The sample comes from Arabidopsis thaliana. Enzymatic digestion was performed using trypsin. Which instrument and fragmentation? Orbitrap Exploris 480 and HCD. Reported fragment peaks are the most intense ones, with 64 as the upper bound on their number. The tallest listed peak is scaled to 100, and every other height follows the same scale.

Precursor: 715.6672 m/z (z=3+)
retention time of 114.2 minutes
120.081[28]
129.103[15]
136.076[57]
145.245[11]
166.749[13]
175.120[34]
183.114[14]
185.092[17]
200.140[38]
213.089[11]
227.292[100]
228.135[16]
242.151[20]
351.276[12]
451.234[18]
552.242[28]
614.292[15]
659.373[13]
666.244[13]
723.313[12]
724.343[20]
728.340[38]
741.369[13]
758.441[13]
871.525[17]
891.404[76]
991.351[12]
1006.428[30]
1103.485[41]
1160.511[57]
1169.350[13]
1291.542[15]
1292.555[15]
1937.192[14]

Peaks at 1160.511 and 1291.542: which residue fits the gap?
The peaks are 131.031 apart, matching methionine (M) with residue mass 131.040.

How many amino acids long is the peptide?
Length: 18 residues.

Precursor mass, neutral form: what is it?
Mass (neutral) 2143.980 Da, computed as (m/z − 1.00728) × 3.

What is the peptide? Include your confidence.
NLQAWAGLMGPDYNYFER
Chance of being right: 0.99
Competing matches: none

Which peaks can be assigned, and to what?
120.081 → imm. F
136.076 → imm. Y
175.120 → y1
185.092 → int(PD-CO)
200.140 → a2
213.089 → int(PD)
228.135 → b2
242.151 → int(LQ)
451.234 → y3
552.242 → y8++
614.292 → y4
724.343 → b7-NH3
728.340 → y5
741.369 → b7
891.404 → y6
1006.428 → y7
1103.485 → y8
1160.511 → y9
1291.542 → y10
1292.555 → y10 13C

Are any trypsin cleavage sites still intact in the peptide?
None present.

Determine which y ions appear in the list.
y1, y3, y4, y5, y6, y7, y8, y9 and y10.

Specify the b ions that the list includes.
b2 and b7.